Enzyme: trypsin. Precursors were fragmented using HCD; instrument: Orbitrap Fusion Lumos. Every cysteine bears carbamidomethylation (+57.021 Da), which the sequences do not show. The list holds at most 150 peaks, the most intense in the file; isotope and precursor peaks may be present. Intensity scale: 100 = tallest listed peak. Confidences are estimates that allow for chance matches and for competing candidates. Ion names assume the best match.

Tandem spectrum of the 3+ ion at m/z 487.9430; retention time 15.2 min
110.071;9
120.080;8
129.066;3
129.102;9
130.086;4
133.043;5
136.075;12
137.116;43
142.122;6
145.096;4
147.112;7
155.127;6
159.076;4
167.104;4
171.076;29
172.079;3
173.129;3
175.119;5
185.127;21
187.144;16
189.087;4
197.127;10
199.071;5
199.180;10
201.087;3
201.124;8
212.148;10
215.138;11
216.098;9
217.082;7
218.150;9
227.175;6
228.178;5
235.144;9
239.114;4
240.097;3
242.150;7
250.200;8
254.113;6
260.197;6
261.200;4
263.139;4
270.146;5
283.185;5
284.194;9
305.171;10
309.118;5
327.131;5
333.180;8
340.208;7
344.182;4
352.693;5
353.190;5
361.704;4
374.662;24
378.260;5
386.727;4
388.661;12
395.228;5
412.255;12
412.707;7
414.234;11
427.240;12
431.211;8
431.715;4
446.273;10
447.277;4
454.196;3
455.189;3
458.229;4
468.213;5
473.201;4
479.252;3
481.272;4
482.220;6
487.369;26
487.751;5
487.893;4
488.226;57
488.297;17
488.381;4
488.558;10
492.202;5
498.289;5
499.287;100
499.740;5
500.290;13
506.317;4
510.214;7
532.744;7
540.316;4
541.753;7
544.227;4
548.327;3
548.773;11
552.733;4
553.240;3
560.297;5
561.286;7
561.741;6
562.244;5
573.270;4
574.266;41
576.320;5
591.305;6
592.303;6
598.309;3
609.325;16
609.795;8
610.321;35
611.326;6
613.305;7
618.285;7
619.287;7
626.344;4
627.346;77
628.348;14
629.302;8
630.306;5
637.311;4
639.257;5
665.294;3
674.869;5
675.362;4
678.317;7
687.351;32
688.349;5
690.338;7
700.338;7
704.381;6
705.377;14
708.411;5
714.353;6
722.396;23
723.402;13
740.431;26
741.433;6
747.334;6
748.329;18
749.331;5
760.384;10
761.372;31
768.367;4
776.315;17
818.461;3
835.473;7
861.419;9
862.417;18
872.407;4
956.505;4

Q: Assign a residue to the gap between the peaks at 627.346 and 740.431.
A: A gap of 113.085 fits leucine or isoleucine (L/I), residue mass 113.084.

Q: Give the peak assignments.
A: y1 +R(+10.01) (185.13) | y2 +V (284.19) | y3 +Q (412.26) | y4 +S (499.29) | y5 +Q (627.35) | y6 +L (740.43) | y8 +SE (956.51) | y11²⁺ +K(+8.01)QQ (674.87) | b2 +LK(+8.01) (250.20) | b3 +Q (378.26) | b4 +Q (506.32) | b6 +SE (722.40) | b6²⁺ (361.70) | b7 +L (835.47) | y3-NH3 (395.23) | y4-H2O (481.27) | y5-NH3 (610.32) | y5-H2O²⁺ (305.17) | b5-NH3 (576.32) | b6-H2O (704.38) | b6-H2O²⁺ (352.69) | b6-NH3²⁺ (353.19) | internal QSEL (458.23) | internal QQSE (473.20) | y4 M+1 (500.29) | y5-NH3 M+1 (611.33) | y5 M+1 (628.35) | b6 M+1 (723.40) | y6 M+1 (741.43)

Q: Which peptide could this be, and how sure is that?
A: LK(+8.01)QQSELQSQVR(+10.01), 99%

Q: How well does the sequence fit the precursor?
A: m/z (calc) = 487.9428; error = +0.4 ppm.

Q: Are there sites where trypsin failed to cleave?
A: No missed cleavages.